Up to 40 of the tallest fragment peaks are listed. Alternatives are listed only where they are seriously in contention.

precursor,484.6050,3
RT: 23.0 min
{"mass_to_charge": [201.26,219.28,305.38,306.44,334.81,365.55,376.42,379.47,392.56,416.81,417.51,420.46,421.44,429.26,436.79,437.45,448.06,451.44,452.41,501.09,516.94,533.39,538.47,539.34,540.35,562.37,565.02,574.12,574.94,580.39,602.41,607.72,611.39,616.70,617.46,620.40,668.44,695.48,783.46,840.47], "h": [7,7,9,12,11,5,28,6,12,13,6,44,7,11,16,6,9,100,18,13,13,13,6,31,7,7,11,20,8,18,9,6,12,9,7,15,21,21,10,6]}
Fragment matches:
mz,ion
451.44,y1 +K[iTRAQ8plex]
580.39,y2 +E
695.48,y3 +D
416.81,y4++ +H
516.94,y6++ +LS
420.46,b1 +[iTRAQ8plex]-N[Deamidated]
533.39,b2 +L
620.40,b3 +S
379.47,b4++ +H
436.79,b5++ +D
562.37,y2-H2O
602.41,b3-H2O
421.44,b1 13C
452.41,y1 13C
Candidate peptides:
1. [iTRAQ8plex]-N[Deamidated]LSHDEK[iTRAQ8plex], probability 90%
Mods: an iTRAQ 8-plex tag on the N-terminus, deamidation on N1 and an iTRAQ 8-plex tag on K7 | Elemental formula: C48[13C]14H102N16[15N]2O21 | Bond coverage: 6 of 6 | Measured neutral mass: 1450.793 Da | Order not shown by the fragments: none

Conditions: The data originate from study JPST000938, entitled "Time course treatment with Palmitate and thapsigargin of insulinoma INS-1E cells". Source organism: Rattus rattus. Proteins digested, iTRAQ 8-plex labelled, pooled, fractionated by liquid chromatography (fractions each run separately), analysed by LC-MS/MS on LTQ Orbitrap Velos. Sample conditions: material: INS-1E insulinoma cells; strain: INS-1E. Protease: trypsin. For these measurements the instrument was LTQ Orbitrap Velos and fragmentation was done by CID. Expect fragment mass errors of up to 0.5 m/z.